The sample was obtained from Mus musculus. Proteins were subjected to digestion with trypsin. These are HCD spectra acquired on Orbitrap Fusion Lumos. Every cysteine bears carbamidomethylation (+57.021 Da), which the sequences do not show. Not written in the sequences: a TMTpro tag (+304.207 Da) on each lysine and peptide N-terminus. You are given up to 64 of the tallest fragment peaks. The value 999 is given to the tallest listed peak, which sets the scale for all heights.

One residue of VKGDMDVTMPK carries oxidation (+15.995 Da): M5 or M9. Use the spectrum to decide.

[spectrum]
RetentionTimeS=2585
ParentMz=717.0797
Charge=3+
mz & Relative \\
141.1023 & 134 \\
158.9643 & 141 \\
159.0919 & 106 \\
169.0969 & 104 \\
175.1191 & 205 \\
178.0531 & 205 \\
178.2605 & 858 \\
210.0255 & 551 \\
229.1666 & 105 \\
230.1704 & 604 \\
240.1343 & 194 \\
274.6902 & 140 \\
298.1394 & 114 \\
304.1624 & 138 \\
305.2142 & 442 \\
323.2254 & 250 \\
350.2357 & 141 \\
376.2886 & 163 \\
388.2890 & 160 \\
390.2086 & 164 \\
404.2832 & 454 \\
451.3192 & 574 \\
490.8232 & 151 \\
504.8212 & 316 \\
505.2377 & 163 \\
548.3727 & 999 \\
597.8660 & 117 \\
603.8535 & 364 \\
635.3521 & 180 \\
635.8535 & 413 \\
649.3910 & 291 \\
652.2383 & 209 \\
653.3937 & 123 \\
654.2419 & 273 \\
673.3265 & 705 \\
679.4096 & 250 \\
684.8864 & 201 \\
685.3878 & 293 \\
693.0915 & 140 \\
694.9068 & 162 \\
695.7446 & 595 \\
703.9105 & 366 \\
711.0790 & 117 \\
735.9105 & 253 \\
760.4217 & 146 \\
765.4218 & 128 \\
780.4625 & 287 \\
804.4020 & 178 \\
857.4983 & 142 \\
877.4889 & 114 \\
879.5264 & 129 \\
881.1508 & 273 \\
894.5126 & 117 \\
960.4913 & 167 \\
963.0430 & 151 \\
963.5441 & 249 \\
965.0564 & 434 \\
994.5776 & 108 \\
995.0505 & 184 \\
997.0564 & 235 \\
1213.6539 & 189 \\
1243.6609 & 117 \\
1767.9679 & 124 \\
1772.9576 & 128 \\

M5 carries the modification: VKGDM[Oxidation]DVTMPK. ion(s): b6++ at 635.8535, b7++ at 685.3878 and y4 at 780.4625 | fits: M5 | does not fit: M9.

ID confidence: near certain
Labelled peaks:
mz,ion
274.6902,y2++
305.2142,intact tag
376.2886,a1
404.2832,b1
451.3192,y1
504.8212,b4++
548.3727,y2
635.8535,b6++
679.4096,y3
685.3878,b7++
695.7446,p-CH4SO+++
711.0790,p-H2O+++
735.9105,b8++
780.4625,y4
879.5264,y5